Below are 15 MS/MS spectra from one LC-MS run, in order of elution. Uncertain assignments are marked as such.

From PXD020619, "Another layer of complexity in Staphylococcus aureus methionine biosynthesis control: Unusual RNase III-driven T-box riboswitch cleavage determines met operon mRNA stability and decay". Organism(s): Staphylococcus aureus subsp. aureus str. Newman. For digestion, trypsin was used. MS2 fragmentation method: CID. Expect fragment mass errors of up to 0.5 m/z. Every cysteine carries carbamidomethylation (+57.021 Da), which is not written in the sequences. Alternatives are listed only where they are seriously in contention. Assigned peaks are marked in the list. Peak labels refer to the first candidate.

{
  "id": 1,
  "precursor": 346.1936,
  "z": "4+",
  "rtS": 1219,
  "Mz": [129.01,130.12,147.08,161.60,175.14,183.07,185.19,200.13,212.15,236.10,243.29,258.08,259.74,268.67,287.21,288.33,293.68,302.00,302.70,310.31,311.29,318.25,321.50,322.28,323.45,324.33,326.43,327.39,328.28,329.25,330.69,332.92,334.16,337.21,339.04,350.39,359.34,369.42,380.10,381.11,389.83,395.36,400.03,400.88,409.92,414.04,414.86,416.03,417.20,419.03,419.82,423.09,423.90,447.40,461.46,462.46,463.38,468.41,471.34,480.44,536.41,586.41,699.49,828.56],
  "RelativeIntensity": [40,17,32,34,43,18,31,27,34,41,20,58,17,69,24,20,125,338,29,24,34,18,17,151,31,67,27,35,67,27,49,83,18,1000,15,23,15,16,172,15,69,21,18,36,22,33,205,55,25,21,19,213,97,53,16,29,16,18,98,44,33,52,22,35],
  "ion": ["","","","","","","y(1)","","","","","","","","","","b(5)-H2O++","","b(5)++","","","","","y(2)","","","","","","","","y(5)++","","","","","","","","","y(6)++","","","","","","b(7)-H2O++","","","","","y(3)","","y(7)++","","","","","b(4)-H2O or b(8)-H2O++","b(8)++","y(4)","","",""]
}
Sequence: K[Label:13C(6)15N(2)]R[Label:13C(6)15N(4)]GEDIELTHR[Label:13C(6)15N(4)] - 0.99
Mods: a heavy SILAC label on K1, a heavy SILAC label on R2 and a heavy SILAC label on R11
Molecular formula: C38[13C]18H96N10[15N]10O19
Backbone bonds with an ion: 7 of 10
Organism: Staphylococcus aureus
Neutral mass: 1380.745 Da

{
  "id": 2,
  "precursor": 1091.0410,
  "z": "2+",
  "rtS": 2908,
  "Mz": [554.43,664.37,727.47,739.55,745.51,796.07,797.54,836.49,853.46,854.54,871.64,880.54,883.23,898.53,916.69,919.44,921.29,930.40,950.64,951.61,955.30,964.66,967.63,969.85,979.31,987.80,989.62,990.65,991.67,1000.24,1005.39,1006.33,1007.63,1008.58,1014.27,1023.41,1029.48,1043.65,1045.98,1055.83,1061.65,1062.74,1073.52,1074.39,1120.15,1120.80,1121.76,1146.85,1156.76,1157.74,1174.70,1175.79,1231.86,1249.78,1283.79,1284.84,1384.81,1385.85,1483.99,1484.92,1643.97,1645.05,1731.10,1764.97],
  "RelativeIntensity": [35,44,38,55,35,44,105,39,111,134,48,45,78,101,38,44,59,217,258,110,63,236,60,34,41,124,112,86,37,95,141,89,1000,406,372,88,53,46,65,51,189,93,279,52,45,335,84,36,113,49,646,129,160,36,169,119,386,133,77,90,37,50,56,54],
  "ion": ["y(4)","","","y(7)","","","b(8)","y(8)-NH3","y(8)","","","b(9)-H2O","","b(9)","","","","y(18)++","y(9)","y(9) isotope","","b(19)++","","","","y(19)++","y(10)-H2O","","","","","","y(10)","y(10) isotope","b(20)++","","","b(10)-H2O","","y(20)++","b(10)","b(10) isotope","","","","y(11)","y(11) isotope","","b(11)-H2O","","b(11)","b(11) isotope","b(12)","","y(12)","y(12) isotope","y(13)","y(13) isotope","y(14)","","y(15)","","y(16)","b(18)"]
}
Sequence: AK[Label:13C(6)15N(2)]DGASCVTYIGPNGAGHYVK[Label:13C(6)15N(2)] - 0.99
Mods: a heavy SILAC label on K2 and a heavy SILAC label on K21
Molecular formula: C82[13C]12H145N23[15N]4O30S
Backbone bonds with an ion: 17 of 20
Organism: Staphylococcus aureus
Neutral mass: 2180.067 Da

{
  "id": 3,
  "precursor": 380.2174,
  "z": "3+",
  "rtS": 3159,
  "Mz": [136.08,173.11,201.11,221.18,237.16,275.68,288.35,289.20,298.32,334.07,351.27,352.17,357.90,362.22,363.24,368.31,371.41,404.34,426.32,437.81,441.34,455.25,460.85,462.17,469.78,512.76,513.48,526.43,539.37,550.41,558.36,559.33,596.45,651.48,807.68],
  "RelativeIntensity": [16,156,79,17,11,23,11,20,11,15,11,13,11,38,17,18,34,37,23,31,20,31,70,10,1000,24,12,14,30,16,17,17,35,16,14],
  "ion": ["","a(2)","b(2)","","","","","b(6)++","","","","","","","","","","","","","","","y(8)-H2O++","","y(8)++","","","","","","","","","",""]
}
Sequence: TVSAAM[Oxidation]K[Label:13C(6)15N(2)]QLR[Label:13C(6)15N(4)] - 0.60
Neutral mass: 1137.630 Da

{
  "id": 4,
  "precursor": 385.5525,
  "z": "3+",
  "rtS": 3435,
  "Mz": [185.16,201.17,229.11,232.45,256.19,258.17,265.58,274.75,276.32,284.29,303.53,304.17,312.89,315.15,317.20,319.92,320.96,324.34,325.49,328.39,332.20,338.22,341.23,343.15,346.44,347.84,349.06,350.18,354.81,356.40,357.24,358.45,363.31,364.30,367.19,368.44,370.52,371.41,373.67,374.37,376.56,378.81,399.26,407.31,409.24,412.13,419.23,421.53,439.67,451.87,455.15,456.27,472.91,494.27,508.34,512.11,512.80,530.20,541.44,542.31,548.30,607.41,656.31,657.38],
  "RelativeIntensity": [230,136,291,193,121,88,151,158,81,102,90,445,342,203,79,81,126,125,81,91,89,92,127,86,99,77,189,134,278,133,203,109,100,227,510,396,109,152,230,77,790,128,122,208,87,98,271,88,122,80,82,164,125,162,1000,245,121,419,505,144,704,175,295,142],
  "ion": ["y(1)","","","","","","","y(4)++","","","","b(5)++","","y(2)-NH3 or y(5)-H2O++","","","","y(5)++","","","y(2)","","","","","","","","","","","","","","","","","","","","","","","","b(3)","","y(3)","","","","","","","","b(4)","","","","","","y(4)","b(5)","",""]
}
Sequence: R[Label:13C(6)15N(4)]LEVVESFR[Label:13C(6)15N(4)] - 0.99
Mods: a heavy SILAC label on R1 and a heavy SILAC label on R9
Molecular formula: C38[13C]12H83N7[15N]8O15
Backbone bonds with an ion: 6 of 8
Neutral mass: 1153.636 Da

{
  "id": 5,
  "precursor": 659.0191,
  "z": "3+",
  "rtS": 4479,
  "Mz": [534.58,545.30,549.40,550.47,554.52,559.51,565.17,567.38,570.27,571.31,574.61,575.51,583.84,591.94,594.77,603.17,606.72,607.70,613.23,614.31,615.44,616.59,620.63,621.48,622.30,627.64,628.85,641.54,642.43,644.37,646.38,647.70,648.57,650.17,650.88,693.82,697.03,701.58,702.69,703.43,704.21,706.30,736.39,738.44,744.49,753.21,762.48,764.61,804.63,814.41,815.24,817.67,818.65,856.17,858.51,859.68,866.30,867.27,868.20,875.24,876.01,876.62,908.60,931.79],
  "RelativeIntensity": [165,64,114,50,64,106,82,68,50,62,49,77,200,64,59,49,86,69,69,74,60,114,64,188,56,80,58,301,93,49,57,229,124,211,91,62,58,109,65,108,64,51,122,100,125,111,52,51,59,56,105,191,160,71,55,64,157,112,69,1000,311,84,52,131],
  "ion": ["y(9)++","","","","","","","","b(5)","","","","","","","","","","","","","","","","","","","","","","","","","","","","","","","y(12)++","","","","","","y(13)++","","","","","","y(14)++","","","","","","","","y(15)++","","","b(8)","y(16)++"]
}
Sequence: ILDEVSK[Label:13C(6)15N(2)]DLNDK[Label:13C(6)15N(2)]YSPSK[Label:13C(6)15N(2)] - 0.99
Mods: a heavy SILAC label on K7, a heavy SILAC label on K12 and a heavy SILAC label on K17
Molecular formula: C67[13C]18H139N15[15N]6O31
Backbone bonds with an ion: 6 of 16
Organism: Staphylococcus aureus
Neutral mass: 1974.035 Da

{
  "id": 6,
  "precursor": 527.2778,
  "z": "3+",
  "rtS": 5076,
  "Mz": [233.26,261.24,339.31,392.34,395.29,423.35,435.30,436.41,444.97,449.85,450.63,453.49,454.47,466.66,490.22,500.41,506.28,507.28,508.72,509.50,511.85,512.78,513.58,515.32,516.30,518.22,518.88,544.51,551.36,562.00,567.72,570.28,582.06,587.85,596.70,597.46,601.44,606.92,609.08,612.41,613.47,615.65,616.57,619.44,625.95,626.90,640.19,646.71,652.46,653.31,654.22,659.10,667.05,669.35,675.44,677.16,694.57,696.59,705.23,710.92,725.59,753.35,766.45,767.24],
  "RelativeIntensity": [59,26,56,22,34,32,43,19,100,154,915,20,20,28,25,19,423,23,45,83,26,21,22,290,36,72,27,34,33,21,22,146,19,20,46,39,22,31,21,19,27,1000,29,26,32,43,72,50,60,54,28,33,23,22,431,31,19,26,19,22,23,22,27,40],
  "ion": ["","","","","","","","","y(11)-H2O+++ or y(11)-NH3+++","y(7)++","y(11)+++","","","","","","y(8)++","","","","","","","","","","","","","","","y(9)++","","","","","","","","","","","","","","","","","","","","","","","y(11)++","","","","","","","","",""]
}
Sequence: ETPLQLDHYLSQK[Label:13C(6)15N(2)] - 0.99
Mods: a heavy SILAC label on K13
Molecular formula: C64[13C]6H110N16[15N]2O23
Backbone bonds with an ion: 4 of 12
Organism: Staphylococcus aureus
Neutral mass: 1578.812 Da

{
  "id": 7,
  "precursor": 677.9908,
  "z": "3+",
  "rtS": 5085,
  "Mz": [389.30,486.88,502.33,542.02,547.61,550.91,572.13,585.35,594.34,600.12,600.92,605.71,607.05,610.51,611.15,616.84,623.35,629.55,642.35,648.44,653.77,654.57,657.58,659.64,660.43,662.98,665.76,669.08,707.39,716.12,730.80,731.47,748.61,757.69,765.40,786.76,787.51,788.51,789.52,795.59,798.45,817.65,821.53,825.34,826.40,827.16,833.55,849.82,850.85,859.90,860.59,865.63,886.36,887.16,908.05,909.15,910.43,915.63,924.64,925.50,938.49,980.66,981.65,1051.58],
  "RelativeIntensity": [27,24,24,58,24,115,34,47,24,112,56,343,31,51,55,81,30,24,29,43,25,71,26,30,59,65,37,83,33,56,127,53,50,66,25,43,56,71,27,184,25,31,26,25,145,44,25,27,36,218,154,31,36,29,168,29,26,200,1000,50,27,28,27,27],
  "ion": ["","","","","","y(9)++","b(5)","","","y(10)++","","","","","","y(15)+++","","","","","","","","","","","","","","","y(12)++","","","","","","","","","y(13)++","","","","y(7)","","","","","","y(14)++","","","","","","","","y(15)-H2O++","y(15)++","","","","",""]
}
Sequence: ALEEENFVQFHTATMEK[Label:13C(6)15N(2)] - 0.99
Mods: a heavy SILAC label on K17
Molecular formula: C83[13C]6H134N20[15N]2O30S
Backbone bonds with an ion: 7 of 16
Organism: Staphylococcus aureus
Neutral mass: 2030.951 Da

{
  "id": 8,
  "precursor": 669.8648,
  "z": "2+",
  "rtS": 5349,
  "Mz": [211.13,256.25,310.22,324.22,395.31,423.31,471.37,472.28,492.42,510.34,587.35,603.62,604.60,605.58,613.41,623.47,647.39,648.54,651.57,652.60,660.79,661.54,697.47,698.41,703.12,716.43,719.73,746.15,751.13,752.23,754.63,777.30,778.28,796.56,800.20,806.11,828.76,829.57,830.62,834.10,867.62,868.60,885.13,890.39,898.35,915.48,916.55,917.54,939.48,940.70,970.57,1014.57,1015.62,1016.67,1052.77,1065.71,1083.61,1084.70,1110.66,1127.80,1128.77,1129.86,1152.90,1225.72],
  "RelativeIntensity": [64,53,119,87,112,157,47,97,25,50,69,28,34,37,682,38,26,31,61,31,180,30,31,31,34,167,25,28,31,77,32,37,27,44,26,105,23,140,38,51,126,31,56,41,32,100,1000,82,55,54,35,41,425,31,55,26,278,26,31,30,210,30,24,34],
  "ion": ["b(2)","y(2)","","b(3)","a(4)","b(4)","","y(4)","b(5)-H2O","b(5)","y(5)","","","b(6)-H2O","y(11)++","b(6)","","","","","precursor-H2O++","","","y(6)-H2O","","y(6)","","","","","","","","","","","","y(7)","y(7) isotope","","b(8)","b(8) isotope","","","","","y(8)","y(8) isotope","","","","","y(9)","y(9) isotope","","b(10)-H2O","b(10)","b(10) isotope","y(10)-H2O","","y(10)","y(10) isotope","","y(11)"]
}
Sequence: LPLVSLEDTDTK[Label:13C(6)15N(2)] - 0.99
Mods: a heavy SILAC label on K12
Molecular formula: C52[13C]6H99N11[15N]2O22
Backbone bonds with an ion: 9 of 11
Organism: Staphylococcus aureus
Neutral mass: 1337.715 Da

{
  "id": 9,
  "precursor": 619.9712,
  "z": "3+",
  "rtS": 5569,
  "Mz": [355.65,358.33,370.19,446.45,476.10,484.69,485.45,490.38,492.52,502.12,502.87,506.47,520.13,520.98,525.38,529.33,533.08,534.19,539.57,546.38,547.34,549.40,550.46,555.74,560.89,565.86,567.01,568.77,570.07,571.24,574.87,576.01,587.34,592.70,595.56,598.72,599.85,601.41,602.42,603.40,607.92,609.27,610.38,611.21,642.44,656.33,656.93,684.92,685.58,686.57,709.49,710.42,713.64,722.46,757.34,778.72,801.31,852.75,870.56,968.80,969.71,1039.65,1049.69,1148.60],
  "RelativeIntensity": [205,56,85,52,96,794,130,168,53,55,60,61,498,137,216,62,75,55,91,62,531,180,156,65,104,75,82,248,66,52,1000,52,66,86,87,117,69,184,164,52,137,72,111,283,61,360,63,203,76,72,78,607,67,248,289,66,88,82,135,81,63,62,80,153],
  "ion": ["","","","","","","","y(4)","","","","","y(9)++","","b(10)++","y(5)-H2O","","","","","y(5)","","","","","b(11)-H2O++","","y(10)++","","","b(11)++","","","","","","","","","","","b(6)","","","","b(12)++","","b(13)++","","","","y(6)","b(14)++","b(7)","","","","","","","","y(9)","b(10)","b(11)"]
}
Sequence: SGDHVILPDDVYGGTFR[Label:13C(6)15N(4)] - 0.99
Mods: a heavy SILAC label on R17
Molecular formula: C76[13C]6H122N18[15N]4O27
Backbone bonds with an ion: 8 of 16
Organism: Staphylococcus aureus
Neutral mass: 1856.892 Da

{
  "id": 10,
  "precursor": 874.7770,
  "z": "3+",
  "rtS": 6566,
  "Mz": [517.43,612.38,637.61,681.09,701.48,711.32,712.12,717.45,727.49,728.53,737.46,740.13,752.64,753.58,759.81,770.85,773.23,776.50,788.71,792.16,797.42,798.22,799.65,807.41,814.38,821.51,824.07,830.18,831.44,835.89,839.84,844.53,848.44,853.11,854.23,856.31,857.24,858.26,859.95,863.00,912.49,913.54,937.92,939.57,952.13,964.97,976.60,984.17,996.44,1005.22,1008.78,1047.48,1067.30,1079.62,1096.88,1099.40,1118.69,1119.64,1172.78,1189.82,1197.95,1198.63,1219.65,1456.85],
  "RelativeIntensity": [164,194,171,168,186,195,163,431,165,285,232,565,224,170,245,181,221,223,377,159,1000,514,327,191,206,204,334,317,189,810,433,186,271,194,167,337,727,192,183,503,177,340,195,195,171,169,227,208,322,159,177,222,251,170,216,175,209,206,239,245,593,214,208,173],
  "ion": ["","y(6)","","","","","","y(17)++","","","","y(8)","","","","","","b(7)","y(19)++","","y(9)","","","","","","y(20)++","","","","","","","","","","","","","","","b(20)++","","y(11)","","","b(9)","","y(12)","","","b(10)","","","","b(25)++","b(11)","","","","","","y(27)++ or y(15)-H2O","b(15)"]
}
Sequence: AIEEEFGVTAAAPVAVAGAAGGADAAAEK[Label:13C(6)15N(2)] - 0.99
Mods: a heavy SILAC label on K29
Molecular formula: C107[13C]6H180N28[15N]2O41
Backbone bonds with an ion: 12 of 28
Organism: Staphylococcus aureus
Neutral mass: 2621.309 Da

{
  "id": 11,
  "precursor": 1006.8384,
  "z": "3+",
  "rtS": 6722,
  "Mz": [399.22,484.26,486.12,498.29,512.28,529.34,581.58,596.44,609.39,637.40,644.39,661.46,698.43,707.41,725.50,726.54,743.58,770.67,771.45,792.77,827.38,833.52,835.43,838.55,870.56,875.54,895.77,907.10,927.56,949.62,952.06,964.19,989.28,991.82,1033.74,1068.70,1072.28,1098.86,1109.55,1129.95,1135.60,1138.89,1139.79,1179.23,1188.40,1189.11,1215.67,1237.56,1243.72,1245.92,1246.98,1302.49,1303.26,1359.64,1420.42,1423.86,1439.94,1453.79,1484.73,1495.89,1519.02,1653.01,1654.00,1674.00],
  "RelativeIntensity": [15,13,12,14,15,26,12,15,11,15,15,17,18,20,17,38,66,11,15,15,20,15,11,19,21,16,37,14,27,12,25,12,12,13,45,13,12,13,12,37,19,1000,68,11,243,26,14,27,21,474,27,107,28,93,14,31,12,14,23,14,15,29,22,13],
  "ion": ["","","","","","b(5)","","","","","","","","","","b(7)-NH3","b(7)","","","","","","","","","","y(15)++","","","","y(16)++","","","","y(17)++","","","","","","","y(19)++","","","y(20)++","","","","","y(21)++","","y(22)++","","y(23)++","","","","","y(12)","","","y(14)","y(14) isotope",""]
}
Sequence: TAENLDVPIYLHPAPVNSDIYQSYYK[Label:13C(6)15N(2)] - 0.90
Mods: a heavy SILAC label on K26
Molecular formula: C133[13C]6H204N30[15N]2O43
Backbone bonds with an ion: 10 of 25
Organism: Staphylococcus aureus
Neutral mass: 3017.493 Da

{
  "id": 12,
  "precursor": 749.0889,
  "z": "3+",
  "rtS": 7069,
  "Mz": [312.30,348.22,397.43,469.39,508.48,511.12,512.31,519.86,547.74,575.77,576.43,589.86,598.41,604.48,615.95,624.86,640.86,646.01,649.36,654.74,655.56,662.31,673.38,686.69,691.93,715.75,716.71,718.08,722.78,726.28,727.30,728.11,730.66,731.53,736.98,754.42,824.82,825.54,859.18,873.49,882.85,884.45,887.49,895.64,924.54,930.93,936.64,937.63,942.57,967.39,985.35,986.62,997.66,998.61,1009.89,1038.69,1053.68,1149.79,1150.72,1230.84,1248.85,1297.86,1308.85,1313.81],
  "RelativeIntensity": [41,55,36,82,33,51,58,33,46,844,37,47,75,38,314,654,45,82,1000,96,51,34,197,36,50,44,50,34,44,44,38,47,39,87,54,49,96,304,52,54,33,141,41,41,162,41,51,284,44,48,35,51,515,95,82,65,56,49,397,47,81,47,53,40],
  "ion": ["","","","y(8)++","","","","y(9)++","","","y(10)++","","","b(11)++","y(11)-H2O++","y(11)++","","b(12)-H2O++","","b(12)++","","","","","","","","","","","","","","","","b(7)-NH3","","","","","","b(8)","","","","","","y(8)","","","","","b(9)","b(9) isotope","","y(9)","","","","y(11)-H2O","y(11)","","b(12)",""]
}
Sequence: VINHYGSLIPLTPLDNSLLR[Label:13C(6)15N(4)] - 0.80
Neutral mass: 2244.245 Da

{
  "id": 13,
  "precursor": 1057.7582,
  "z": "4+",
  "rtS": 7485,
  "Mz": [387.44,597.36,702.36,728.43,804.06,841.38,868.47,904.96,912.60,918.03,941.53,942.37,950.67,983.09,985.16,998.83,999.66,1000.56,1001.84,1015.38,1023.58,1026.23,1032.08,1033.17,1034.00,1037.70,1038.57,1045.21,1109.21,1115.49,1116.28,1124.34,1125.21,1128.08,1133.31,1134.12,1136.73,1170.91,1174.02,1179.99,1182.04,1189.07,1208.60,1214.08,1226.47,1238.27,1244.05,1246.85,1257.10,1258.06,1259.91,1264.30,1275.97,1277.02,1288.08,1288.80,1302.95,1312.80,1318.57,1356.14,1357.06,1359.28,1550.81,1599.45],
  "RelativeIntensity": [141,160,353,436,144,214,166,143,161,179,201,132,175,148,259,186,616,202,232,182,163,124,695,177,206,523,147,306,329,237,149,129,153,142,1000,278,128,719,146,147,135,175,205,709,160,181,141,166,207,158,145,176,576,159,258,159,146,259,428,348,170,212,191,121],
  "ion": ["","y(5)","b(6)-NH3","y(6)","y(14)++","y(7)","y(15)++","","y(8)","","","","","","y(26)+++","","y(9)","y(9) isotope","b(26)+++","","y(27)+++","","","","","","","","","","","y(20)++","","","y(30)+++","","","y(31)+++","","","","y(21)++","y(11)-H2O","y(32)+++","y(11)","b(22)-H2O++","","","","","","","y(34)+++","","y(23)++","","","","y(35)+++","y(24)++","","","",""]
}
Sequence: QM[Oxidation]QGEEIAEEDLQK[Label:13C(6)15N(2)]AQEQAQAIEK[Label:13C(6)15N(2)]DENISALMNAEQK[Label:13C(6)15N(2)] - 0.99
Mods: oxidation on M2, a heavy SILAC label on K14, a heavy SILAC label on K24 and a heavy SILAC label on K37
Molecular formula: C154[13C]18H283N43[15N]6O69S2
Backbone bonds with an ion: 19 of 36
Organism: Staphylococcus aureus
Neutral mass: 4227.004 Da

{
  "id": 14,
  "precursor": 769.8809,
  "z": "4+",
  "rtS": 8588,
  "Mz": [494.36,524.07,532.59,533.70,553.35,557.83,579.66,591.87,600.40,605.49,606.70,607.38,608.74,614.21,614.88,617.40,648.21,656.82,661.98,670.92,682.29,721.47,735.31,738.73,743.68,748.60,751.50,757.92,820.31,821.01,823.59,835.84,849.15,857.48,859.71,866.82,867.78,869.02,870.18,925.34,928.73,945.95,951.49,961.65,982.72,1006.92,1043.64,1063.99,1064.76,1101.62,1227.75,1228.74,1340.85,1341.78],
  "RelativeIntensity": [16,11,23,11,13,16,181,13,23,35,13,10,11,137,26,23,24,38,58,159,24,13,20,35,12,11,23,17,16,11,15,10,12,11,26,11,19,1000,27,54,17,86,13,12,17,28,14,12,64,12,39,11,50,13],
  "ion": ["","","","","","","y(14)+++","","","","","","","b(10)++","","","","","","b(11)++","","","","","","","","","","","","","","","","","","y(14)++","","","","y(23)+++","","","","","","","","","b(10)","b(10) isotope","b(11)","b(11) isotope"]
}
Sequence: LQER[Label:13C(6)15N(4)]PTTLDYIPYIFDSFMELHGDR[Label:13C(6)15N(4)] - 0.99
Mods: a heavy SILAC label on R4 and a heavy SILAC label on R25
Molecular formula: C127[13C]12H206N26[15N]8O42S
Backbone bonds with an ion: 3 of 24
Organism: Staphylococcus aureus
Neutral mass: 3075.494 Da

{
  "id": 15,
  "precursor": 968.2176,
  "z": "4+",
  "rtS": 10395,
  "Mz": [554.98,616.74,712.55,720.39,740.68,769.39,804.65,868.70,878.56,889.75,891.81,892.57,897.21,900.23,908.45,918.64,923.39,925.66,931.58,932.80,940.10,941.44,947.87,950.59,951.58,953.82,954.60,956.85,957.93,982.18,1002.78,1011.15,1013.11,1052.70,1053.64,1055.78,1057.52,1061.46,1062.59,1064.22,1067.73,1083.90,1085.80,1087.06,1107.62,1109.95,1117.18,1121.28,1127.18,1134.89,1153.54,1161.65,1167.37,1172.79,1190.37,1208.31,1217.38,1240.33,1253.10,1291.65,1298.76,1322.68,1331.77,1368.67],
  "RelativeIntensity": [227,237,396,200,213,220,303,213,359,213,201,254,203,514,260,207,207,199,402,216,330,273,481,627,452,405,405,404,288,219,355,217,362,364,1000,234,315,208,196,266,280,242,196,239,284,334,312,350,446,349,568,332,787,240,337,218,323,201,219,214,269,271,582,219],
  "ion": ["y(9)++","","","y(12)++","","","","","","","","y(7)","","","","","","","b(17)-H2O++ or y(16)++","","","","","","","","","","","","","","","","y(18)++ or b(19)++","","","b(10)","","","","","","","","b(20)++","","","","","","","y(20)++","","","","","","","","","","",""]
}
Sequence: EVFESLIDAGAEYIQVDEPILVTDDSESYENITR[Label:13C(6)15N(4)] - 0.60
Neutral mass: 3868.841 Da